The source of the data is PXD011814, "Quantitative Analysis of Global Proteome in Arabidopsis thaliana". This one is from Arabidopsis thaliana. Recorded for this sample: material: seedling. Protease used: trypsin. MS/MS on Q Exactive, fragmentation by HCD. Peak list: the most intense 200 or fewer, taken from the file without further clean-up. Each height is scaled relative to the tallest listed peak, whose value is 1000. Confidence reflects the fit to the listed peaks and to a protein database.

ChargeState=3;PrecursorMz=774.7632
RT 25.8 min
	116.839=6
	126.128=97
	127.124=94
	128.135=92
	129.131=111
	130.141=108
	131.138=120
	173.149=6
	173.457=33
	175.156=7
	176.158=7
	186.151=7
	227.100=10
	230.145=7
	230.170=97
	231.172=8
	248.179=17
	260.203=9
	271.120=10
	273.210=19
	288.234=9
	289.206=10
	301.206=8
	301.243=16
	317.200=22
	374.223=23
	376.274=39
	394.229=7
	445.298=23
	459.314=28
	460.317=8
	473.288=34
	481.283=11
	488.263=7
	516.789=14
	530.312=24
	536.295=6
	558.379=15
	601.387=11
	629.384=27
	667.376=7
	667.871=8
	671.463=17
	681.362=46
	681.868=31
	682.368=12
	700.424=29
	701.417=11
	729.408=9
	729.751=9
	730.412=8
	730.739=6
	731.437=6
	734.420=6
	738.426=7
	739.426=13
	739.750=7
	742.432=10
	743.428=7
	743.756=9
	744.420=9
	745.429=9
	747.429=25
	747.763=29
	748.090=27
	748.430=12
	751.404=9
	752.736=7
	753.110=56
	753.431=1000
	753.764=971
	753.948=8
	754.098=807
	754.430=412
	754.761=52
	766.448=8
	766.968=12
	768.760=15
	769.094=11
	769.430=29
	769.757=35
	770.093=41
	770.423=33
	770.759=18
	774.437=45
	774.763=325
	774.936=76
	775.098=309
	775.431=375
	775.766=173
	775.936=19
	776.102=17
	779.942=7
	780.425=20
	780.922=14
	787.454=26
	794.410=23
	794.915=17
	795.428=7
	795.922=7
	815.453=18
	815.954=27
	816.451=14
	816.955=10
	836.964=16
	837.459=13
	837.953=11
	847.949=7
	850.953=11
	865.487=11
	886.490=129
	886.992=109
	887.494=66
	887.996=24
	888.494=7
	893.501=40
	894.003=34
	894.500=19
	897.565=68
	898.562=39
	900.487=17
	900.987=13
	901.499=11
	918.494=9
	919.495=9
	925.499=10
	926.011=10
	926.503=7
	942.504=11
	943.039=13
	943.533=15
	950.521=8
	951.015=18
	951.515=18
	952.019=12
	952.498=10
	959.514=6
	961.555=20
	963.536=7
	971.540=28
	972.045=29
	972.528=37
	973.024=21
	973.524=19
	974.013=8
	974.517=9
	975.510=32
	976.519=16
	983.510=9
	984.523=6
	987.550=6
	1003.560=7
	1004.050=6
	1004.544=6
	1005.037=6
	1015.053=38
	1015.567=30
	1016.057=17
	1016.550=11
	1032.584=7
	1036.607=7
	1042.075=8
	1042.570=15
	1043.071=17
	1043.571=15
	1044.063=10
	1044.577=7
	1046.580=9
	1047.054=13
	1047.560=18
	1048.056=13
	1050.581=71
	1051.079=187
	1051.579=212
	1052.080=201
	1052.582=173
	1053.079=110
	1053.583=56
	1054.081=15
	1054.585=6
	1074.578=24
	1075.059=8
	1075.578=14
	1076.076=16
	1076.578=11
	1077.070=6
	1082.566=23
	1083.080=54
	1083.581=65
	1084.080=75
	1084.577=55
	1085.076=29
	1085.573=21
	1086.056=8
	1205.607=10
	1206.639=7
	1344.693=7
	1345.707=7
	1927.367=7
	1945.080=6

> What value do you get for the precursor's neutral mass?
Computed: 2321.268 Da. Method: (m/z − 1.00728) × 3.

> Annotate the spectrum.
ion	m/z
reporter	126.128
reporter	127.124
reporter	128.135
reporter	129.131
reporter	130.141
reporter	131.138
tag ion	230.170
tag ion 13C	231.172
a1	289.206
b1	317.200
b2	374.223
y1	376.274
a3	445.298
y2-CH4SO	459.314
y2-CH4SO 13C	460.317
b3	473.288
y6^2	481.283
b4	530.312
y3-CH4SO	558.379
a5	601.387
b5	629.384
y4-CH4SO	671.463
b12^2	681.362
b12^2 13C	681.868
b12^2 13C2	682.368
b6	700.424
p-CH4SO^3	753.431
p-CH4SO^3 13C	753.764
p-CH4SO^3 13C2	754.098
p-CH4SO^3 13C3	754.430
p-H2O^3	768.760
p-H2O^3 13C	769.094
p-H2O^3 13C2	769.430
p^3	774.763
p^3 13C	775.098
p^3 13C2	775.431
p^3 13C3	775.766
b7	787.454
b14^2	794.410
b14^2 13C	794.915
b15^2	850.953
y15-CH4SO^2	893.501
y15-CH4SO^2 13C	894.003
y15-CH4SO^2 13C2	894.500
b16^2	900.487
b16^2 13C	900.987
b8	918.494
b8 13C	919.495
y15^2	925.499
y6	961.555
b17^2	974.013
b17^2 13C	974.517
b9	975.510
b9 13C	976.519
a10	1046.580
b10	1074.578
b10 13C	1075.578
b10 13C2	1076.578
b11	1205.607
b12-NH3	1344.693
b12-NH3 13C	1345.707

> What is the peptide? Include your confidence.
[TMT6plex]-SGVGVASMGVMRPELVM[Oxidation]K[TMT6plex] (confidence 0.99)

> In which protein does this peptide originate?
V-type proton ATPase subunit c2 (VHA-c2, P59228), residues 37 to 54 (not unique: other genes encoding it, 5).

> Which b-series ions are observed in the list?
b1, b2, b3, b4, b5, b6, b7, b8, b9, b10, b11, b12, b14, b15, b16 and b17.

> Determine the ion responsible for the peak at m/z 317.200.
mz=317.200; ion=b1; description=the first residue (S), charge 1+

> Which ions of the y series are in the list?
y1, y6 and y15.